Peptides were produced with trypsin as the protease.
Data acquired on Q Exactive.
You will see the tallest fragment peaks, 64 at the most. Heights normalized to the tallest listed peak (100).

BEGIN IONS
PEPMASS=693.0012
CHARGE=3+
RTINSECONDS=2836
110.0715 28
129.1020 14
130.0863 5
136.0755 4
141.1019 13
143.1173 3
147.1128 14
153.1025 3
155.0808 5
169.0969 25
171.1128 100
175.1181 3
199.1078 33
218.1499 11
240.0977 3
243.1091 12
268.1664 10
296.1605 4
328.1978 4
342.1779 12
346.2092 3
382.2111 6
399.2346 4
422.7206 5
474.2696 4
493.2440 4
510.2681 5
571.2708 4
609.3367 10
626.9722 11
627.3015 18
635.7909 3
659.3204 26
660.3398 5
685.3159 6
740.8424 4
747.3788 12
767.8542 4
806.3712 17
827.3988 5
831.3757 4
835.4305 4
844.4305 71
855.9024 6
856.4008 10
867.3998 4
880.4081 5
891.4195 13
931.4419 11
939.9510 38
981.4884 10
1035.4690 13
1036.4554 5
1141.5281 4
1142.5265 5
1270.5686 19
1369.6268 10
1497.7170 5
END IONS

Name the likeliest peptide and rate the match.
TPPAVNQVEC[Carbamidomethyl]HPSWQQAK (confidence 0.99)

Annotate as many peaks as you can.
110.0715 [imm. H] | 129.1020 [y1-H2O] | 130.0863 [y1-NH3] | 141.1019 [internal PA-CO] | 147.1128 [y1] | 169.0969 [internal PA] | 171.1128 [a2] | 199.1078 [b2] | 218.1499 [y2] | 243.1091 [internal NQ] | 268.1664 [a3] | 296.1605 [b3] | 328.1978 [y3-H2O] | 342.1779 [internal VNQ] | 346.2092 [y3] | 382.2111 [internal PAVN] | 422.7206 [y7²⁺] | 474.2696 [y4] | 510.2681 [internal PAVNQ] | 571.2708 [y9²⁺] | 609.3367 [internal PAVNQV] | 626.9722 [y16³⁺] | 627.3015 [y16³⁺ M+1] | 635.7909 [y10²⁺] | 659.3204 [y17³⁺] | 660.3398 [y5] | 685.3159 [y11²⁺] | 740.8424 [y12-NH3²⁺] | 747.3788 [y6] | 806.3712 [y13²⁺] | 827.3988 [y7-NH3] | 844.4305 [y7] | 855.9024 [y14²⁺] | 856.4008 [y14²⁺ M+1] | 891.4195 [y15²⁺] | 931.4419 [y16-NH3²⁺] | 939.9510 [y16²⁺] | 981.4884 [y8] | 1141.5281 [y9] | 1142.5265 [y9 M+1] | 1270.5686 [y10] | 1369.6268 [y11] | 1497.7170 [y12]